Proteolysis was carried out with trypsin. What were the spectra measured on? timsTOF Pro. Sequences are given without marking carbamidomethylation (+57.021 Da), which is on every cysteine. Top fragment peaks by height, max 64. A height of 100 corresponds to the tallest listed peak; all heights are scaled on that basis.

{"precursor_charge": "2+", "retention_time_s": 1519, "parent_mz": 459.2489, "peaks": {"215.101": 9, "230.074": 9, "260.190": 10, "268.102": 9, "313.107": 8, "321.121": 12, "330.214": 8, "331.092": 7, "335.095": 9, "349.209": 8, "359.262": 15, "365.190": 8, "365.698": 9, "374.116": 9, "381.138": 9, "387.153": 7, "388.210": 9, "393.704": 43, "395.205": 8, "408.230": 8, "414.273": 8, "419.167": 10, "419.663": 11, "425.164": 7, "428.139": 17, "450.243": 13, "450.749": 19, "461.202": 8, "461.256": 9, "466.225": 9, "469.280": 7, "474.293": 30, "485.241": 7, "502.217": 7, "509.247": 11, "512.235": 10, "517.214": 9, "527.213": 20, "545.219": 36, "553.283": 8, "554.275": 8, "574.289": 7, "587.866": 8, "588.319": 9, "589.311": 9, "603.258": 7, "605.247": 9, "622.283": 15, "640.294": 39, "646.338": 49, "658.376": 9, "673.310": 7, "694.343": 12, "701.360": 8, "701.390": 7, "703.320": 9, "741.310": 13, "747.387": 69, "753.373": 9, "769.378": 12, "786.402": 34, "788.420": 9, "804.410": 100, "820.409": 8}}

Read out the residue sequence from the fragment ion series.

Converting the precursor at m/z 459.2489 (2+) to neutral mass gives 916.483 Da.

y ladder, read from the C-terminal end, beginning with water plus a proton (19.018):
y 359.262: +340.244 = a gap of unknown composition
y 474.293: +115.031 = D
y 589.311: +115.018 = D
y 646.338: +57.027 = G
y 747.387: +101.049 = T
y 804.410: +57.023 = G
Beyond the last y ion, up to the whole peptide (MH+): 113.08 = L/I

Combined: LGTGDD[340.244 Da]. These steps give only the mass of each gap. L is written for L/I.

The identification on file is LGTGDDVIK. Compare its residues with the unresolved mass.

- VIK: calculated 340.247, observed 340.244
The whole peptide comes to 916.487 Da, against 916.483 measured.

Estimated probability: 0.99
Ions assigned: 804.41: y8, 747.39: y7, 646.34: y6, 393.70: y8-H2O(2+), 640.29: b7-H2O, 786.40: y8-H2O, 474.29: y4, 359.26: y3, 450.24: prec-H2O(2+), 215.10: internal DV, 753.37: b8-H2O, 589.31: y5, 365.19: y7-H2O(2+), 387.15: internal GDDV